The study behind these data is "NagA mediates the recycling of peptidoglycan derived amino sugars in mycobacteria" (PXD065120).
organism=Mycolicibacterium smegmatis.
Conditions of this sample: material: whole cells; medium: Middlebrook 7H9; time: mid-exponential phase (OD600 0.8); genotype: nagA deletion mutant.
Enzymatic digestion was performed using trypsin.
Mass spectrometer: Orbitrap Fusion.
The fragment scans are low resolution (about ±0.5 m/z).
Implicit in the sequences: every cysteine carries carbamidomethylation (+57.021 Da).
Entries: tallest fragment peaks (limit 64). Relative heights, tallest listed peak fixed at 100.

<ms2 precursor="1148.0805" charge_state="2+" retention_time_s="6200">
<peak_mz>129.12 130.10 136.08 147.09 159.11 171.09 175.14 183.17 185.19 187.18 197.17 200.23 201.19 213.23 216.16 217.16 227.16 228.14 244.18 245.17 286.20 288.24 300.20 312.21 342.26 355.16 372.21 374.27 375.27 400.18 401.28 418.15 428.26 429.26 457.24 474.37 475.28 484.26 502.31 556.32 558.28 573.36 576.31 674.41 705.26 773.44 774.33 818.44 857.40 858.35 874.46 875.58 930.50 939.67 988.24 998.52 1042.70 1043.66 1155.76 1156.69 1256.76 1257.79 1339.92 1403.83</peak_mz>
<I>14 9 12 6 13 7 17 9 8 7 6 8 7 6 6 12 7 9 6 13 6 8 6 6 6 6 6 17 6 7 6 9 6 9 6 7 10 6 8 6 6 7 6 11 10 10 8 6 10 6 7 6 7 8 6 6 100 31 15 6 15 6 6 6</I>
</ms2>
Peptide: SDNTPFETM(+15.99)TLPATVTATLLR
How sure: near certain
Formula: C99H163N25O35S
Theoretical neutral mass: 2294.1464 Da
Bond coverage: 11 of 20
Protein match: Dihydroorotase (pyrC, I7GAC5)
Residues: 405-425
Protein's organism: Mycolicibacterium smegmatis
Measured neutral mass: 2294.146 Da
Fragment annotation: y1 175.14 | y2 288.24 | y4 502.31 | y5 573.36 | y6 674.41 | y7 773.44 | y10 1042.70 | y11 1155.76 | y12 1256.76 | y13 1403.83 | y17++ 939.67 | b4 418.15 | y4-H2O 484.26 | y5-NH3 556.32 | b2-H2O 185.19 | b3-NH3 300.20 | b4-H2O 400.18 | y10 isotope 1043.66 | y11 isotope 1156.69 | y12 isotope 1257.79